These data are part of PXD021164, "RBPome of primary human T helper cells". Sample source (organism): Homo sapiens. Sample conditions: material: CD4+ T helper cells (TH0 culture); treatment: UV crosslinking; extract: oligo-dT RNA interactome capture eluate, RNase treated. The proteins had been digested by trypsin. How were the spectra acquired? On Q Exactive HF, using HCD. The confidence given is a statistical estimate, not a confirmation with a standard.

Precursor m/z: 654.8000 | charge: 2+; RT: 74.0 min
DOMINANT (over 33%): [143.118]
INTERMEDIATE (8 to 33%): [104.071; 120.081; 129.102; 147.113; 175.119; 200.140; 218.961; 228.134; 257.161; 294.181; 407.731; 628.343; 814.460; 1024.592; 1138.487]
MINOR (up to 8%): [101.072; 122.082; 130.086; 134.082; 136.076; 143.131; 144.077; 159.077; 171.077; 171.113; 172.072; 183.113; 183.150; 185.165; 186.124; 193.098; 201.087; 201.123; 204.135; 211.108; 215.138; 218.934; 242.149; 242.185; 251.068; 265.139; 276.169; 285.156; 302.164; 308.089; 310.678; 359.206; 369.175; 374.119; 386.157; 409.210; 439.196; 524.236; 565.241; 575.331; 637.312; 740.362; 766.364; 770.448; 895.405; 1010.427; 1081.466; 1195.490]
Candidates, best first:
1. (+57.02)-IGADEEIDDFK: 0.85
Mods: carbamidomethylation on the N-terminus; Formula: C56H85N13O23; Precursor mass error: -2.0 ppm; Bonds covered: 10 of 10; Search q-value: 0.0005; Observed mass: 1307.585 Da
Fragment matches: 120.081 = imm F; 129.102 = y1-H2O+; 130.086 = y1-NH3+; 143.118 = a1+; 147.113 = y1+; 171.113 = b1+; 200.140 = a2+; 228.134 = b2+; 276.169 = y2-H2O+; 294.181 = y2+; 374.119 = int DEE; 409.210 = y3+; 439.196 = y7-H2O++; 524.236 = y4+; 637.312 = y5+; 766.364 = y6+; 895.405 = y7+; 1010.427 = y8+; 1081.466 = y9+; 1138.487 = y10+